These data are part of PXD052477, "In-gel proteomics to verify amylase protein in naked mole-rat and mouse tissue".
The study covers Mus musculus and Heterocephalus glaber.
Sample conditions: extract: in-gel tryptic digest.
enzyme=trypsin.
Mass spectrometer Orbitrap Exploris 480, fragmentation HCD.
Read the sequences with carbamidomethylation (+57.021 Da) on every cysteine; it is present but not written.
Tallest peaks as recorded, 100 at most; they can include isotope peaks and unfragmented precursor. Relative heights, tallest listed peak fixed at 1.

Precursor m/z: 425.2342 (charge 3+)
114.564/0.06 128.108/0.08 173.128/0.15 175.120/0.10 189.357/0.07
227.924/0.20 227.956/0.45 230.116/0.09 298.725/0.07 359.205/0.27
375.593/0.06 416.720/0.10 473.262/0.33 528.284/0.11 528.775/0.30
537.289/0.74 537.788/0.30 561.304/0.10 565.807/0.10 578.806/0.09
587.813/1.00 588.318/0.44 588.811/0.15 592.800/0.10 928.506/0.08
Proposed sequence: VTQLDREGLSR
Certainty: very strong
Molecular formula: C52H92N18O19; Theoretical neutral mass: 1272.6786 Da; Error: +1.7 ppm; Matched intensity: 74%; Backbone bonds with an ion: 7 of 10; Measured neutral mass: 1272.681 Da; Residues the ladder does not order: E7-S10
Ion assignments:
- a2, 173.13
- y1, 175.12
- int. TQ, 230.12
- y6^2+, 359.21
- y7^2+, 416.72
- y8^2+, 473.26
- y9-18^2+, 528.28
- y9-17^2+, 528.78
- y9^2+, 537.29
- y9^2+ isotope, 537.79
- y5, 561.30
- y10-18^2+, 578.81
- y10^2+, 587.81
- y10^2+ isotope, 588.32